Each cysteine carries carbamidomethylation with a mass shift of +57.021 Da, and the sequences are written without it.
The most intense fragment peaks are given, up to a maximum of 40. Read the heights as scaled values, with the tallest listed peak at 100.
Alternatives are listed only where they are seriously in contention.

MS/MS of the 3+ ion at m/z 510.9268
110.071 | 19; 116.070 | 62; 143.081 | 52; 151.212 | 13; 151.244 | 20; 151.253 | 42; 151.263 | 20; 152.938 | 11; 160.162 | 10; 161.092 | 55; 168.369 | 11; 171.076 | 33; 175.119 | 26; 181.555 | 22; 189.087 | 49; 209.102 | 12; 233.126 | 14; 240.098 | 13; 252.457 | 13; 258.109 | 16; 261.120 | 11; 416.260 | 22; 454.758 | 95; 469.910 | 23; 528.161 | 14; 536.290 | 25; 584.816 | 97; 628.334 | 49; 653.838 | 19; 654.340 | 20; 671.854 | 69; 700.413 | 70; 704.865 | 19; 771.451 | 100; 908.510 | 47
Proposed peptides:
* STSSPYHAGNLLQR: 0.99
Elemental formula: C65H103N21O22
Theoretical neutral mass: 1529.7587 Da
Precursor error: -0.1 ppm
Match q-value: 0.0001
Stretches of unproven order: S1-T2, G9-L11, L12-Q13
Fragment annotation: y1+ at 175.119, y3+ at 416.260, y6+ at 700.413, y7+ at 771.451, y8+ at 908.510, y8++ at 454.758, y9++ at 536.290, y10++ at 584.816, y11++ at 628.334, y12++ at 671.854, b2+ at 189.087, b2-H2O+ at 171.076, b3-H2O+ at 258.109, a2+ at 161.092, int. HA at 209.102, immonium H at 110.071

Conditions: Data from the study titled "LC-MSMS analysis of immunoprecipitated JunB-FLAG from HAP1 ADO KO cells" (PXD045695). The biological source of the sample is Homo sapiens. Recorded for this sample: strain: HAP1; material: cells; genotype: ADO knockout, transfected with JUNB-FLAG plasmid; health: chronic myelogenous leukemia derived cell line; treatment: non-targeting control siRNA; dose: 25 nM siRNA; medium: IMDM; extract: JUNB-FLAG immunoprecipitation (Flag-Trap), Arg-C digest. Setup: Orbitrap Eclipse, HCD.